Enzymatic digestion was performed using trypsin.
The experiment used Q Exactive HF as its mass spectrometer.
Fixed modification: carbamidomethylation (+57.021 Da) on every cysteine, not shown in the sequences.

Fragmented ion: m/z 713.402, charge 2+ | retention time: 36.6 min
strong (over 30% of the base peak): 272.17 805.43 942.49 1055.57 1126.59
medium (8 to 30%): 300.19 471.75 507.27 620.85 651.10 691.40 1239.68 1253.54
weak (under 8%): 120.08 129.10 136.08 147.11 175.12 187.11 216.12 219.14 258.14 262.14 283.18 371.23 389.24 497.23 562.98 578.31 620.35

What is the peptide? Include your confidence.
SVLAIHNIAFQGR
Confidence in the match: 99%
Close rivals: none in contention

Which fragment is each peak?
175.12 [y1], 507.27 [y4], 578.31 [y5], 805.43 [y7], 942.49 [y8], 471.75 [y8++], 1055.57 [y9], 1239.68 [y11], 620.35 [y11++], 187.11 [b2], 300.19 [b3], 371.23 [b4], 120.08 [Imm-F]

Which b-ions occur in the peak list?
b2, b3 and b4.

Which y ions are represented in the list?
y1, y4, y5, y7, y8, y9 and y11.